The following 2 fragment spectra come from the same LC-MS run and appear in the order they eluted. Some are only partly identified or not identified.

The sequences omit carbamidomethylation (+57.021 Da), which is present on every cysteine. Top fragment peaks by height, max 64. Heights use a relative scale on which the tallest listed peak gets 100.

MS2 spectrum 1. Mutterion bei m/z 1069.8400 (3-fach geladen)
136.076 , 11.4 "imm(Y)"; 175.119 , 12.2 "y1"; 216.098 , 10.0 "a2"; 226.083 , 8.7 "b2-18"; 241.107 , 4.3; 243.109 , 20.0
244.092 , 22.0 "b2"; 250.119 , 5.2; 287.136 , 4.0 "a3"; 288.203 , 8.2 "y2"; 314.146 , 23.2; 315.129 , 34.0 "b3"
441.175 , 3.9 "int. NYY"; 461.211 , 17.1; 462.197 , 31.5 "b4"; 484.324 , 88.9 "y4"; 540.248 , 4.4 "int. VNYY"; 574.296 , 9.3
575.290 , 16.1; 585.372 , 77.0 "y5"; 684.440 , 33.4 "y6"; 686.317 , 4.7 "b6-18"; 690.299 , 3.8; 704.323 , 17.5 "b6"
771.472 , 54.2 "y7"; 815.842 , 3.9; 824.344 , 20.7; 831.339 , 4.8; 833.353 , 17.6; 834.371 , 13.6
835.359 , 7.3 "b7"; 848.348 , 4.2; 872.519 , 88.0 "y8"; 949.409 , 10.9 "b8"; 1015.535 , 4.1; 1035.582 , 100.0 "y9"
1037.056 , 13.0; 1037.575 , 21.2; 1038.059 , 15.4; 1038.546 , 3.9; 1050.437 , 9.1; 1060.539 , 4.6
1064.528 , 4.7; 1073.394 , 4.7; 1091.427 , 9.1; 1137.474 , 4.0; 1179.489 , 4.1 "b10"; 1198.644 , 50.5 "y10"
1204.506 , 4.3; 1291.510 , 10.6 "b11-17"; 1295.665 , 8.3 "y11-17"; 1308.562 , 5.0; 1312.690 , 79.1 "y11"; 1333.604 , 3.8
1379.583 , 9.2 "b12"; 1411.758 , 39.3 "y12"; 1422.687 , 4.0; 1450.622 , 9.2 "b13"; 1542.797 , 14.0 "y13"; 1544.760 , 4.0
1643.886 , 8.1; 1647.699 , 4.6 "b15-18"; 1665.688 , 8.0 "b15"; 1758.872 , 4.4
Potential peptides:
- N[Deamidated]QAFIEMNTEEAANTMVNYYTSVTPVLR [fair]
- NQ[Deamidated]AFIEMNTEEAANTMVNYYTSVTPVLR [speculative]
Protein's organism: Homo sapiens

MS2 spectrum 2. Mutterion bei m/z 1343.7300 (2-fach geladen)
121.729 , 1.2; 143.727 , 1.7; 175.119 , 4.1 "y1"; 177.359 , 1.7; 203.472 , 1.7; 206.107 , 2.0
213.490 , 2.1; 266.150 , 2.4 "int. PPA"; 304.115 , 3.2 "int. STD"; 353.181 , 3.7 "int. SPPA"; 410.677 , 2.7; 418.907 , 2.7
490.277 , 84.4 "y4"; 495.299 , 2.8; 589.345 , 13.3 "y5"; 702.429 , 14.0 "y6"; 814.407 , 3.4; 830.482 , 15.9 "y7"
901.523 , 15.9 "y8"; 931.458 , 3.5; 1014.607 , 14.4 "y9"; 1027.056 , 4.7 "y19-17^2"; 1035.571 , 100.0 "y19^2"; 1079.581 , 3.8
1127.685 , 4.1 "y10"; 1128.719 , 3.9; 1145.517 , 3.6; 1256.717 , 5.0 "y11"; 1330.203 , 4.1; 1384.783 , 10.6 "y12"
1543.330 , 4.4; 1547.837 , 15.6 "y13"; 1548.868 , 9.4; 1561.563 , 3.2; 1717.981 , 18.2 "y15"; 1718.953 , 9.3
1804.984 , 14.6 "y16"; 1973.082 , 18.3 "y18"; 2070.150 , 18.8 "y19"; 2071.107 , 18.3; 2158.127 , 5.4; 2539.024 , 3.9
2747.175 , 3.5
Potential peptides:
- LLSTDSPPASGLYQEILAQLVPFAR [firm]
Chemical formula: C123H196N30O37
Explained intensity: 79%
Protein's organism: Homo sapiens

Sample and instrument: Species of origin: Homo sapiens. Recorded for this sample: run type: fraction series; strain: HEK293; material: cells; fraction: 07. Proteins were proteolysed with trypsin. How were the ions fragmented? By HCD.